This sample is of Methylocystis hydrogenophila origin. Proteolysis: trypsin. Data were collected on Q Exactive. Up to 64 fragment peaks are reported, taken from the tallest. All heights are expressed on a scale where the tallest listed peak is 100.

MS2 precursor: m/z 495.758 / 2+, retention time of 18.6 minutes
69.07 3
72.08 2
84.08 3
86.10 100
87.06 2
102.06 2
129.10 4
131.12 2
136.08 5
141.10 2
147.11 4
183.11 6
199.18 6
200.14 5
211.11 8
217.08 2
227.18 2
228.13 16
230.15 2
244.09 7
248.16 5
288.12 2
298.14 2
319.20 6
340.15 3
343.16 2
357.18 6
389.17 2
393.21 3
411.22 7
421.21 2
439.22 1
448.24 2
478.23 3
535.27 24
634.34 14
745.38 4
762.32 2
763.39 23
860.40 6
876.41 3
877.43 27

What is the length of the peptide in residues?
The peptide is 9 residues long.

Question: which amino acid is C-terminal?
That is lysine (K).

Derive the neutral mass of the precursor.
989.501 Da, where the mass equals 2 times (m/z − 1.00728).

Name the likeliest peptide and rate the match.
{"INEVSEATK": 0.99}

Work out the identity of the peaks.
147.11 is y1+, 248.16 is y2+, 319.20 is y3+, 448.24 is y4+, 535.27 is y5+, 634.34 is y6+, 763.39 is y7+, 877.43 is y8+, 439.22 is y8++, 228.13 is b2+, 357.18 is b3+, 129.10 is y1-H2O+, 230.15 is y2-H2O+, 745.38 is y7-H2O+, 860.40 is y8-NH3+, 211.11 is b2-NH3+, 340.15 is b3-NH3+, 200.14 is a2+, 217.08 is int. SE, 244.09 is int. NE, 288.12 is int. SEA, 343.16 is int. NEV, 389.17 is int. SEAT, 72.08 is V immonium, 84.08 is K-NH3 immonium, 86.10 is L/I immonium, 87.06 is N immonium, 102.06 is E immonium